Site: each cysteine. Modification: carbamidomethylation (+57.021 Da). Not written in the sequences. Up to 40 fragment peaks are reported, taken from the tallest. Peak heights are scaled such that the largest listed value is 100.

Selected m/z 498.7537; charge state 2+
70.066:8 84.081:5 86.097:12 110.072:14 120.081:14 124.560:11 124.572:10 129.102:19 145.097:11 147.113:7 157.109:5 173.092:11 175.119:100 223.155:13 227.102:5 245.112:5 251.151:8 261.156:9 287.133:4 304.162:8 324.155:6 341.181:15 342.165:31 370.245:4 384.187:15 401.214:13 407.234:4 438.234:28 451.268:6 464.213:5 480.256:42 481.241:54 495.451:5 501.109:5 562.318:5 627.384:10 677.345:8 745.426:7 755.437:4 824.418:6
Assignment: ATFDSTINK
Match probability: 99%
Not ruled out: none
Mods: none
Elemental formula: C43H69N11O16
Calculated monoisotopic mass: 995.4924 Da
Cleavages seen: 5 of 8
Taxon: Psylliodes chrysocephalus
Ion assignments:
84.081: immonium K-NH3
86.097: immonium L/I
120.081: immonium F
129.102: y1-H2O
145.097: a2
147.113: y1
173.092: b2
261.156: y2
562.318: y5
677.345: y6
824.418: y7

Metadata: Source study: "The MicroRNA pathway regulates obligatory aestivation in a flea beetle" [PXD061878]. Derived from Psylliodes chrysocephalus. Experimental condition: material: whole body, adult females (pool of 4). enzyme=trypsin. These are HCD spectra acquired on Q Exactive.